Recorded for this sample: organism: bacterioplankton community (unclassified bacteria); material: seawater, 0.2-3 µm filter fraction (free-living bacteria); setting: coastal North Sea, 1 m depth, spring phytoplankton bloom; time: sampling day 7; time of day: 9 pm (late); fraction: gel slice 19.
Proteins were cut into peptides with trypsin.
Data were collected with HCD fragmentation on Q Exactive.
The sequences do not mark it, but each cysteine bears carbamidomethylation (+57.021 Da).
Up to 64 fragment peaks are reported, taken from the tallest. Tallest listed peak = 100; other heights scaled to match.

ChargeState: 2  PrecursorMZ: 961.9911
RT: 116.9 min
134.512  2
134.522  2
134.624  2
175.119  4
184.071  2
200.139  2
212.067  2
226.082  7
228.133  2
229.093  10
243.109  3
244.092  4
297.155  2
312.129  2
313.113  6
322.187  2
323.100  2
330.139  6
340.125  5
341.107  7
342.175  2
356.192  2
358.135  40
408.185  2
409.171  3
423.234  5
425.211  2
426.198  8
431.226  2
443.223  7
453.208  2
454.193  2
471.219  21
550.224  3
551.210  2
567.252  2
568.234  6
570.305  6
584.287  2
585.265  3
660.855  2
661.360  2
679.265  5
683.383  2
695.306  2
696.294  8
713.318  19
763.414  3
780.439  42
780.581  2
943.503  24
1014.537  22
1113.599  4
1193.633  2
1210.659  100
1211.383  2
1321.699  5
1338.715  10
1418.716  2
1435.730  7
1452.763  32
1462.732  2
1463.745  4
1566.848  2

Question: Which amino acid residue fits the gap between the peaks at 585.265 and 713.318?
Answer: The interval measures 128.053 and matches glutamine (Q), residue mass 128.059.

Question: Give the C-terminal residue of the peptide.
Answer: Arginine, i.e. R.

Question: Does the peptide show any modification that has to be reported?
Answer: Yes. Reportable: acetylation on the N-terminus.

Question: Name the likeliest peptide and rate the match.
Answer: {"[Acetyl]-SNNINQPVAYPIFTFR": "99%"}

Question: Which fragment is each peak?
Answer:
- y1, 175.119
- int. NI-28, 200.139
- b2-18, 226.082
- int. NI, 228.133
- int. NN, 229.093
- int. NQ, 243.109
- b2, 244.092
- y2, 322.187
- a3, 330.139
- b3-18, 340.125
- b3-17, 341.107
- int. NNI, 342.175
- int. INQ, 356.192
- b3, 358.135
- y3, 423.234
- int. PVAY, 431.226
- a4, 443.223
- b4-18, 453.208
- b4-17, 454.193
- b4, 471.219
- b5-18, 567.252
- b5-17, 568.234
- y4, 570.305
- b5, 585.265
- y11-18^2, 660.855
- y11-18^2 isotope, 661.360
- y5, 683.383
- b6-18, 695.306
- b6-17, 696.294
- b6, 713.318
- y6-17, 763.414
- y6, 780.439
- y7, 943.503
- y8, 1014.537
- y9, 1113.599
- y10-17, 1193.633
- y10, 1210.659
- y11-17, 1321.699
- y11, 1338.715
- y12-17, 1435.730
- y12, 1452.763

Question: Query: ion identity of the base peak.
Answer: The ion y10 accounts for m/z 1210.659: the last 10 residues (PVAYPIFTFR), charge 1+.